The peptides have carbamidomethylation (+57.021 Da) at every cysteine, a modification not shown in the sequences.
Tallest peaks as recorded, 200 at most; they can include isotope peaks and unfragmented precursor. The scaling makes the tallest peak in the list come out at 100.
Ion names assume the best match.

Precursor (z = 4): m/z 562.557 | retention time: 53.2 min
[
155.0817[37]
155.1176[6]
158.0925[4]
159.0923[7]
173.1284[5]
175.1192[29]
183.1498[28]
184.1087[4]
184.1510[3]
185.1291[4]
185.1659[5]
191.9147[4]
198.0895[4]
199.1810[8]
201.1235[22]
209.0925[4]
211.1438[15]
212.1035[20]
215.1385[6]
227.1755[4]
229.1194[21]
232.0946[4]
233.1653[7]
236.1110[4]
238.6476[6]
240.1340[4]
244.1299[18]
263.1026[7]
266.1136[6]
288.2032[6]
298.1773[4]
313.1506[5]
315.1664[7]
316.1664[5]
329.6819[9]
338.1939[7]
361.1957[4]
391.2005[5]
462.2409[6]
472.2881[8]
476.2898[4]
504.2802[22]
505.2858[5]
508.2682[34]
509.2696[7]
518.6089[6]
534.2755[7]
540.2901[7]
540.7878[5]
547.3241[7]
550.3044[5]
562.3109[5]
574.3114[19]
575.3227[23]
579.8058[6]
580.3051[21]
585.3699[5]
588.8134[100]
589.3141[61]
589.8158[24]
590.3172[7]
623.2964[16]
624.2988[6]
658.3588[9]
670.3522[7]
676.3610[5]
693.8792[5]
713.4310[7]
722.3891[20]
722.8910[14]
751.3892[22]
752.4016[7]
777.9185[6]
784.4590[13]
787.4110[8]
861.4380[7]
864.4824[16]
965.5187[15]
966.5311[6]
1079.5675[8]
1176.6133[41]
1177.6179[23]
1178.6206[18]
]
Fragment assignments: 175.1192 = y1; 361.1957 = y2; 508.2682 = y3; 623.2964 = y4; 751.3892 = y5; 864.4824 = y6; 965.5187 = y7; 1079.5675 = y8; 540.2901 = y8++; 1176.6133 = y9; 588.8134 = y9++; 693.8792 = y11++; 722.3891 = y12++; 244.1299 = b2; 391.2005 = b3; 504.2802 = b4; 575.3227 = b5; 676.3610 = b6; 861.4380 = b8; 158.0925 = y1-NH3; 579.8058 = y9-H2O++; 580.3051 = y9-NH3++; 777.9185 = y13-NH3++; 658.3588 = b6-H2O; 329.6819 = b6-H2O++; 787.4110 = b7-NH3; 476.2898 = a4; 547.3241 = a5; 155.0817 = int(GP); 183.1498 = int(PL-CO); 184.1087 = int(PN-CO); 185.1291 = int(IA); 211.1438 = int(PL); 212.1035 = int(PN); 215.1385 = int(TL); 263.1026 = int(DF); 313.1506 = int(PNT); 159.0923 = immonium W; 184.1510 = int(PL-CO) iso1; 505.2858 = b4 iso1; 509.2696 = y3 iso1; 540.7878 = y8++ iso1; 589.3141 = y9++ iso1; 589.8158 = y9++ iso2; 590.3172 = y9++ iso3; 624.2988 = y4 iso1; 722.8910 = y12++ iso1; 1177.6179 = y9 iso1; 1178.6206 = y9 iso2
Top candidate: KDFIATQGPLPNTLKDFWR, probability 99%
Molecular formula: C105H159N27O28 | Monoisotopic mass: 2246.1848 Da | Cleavages seen: 16 of 18 | Taxon: Mus musculus | Stretches of unproven order: K1-D2, P9-L10

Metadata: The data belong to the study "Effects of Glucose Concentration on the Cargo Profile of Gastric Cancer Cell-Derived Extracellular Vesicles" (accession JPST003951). The sample was taken from Mus musculus. The study asks how glucose availability shapes the cargo of extracellular vesicles released by gastric cancer cells. GAN-KP mouse gastric cancer cells were cultured in normal glucose, high glucose or long-term high glucose (a model of chronic diabetes), and EVs from the conditioned media were profiled by proteomics and transcriptomics. Sample conditions: strain: GAN-KP gastric cancer cells; material: extracellular vesicles from conditioned medium. Proteins were subjected to digestion with trypsin. MS/MS acquired on Q Exactive.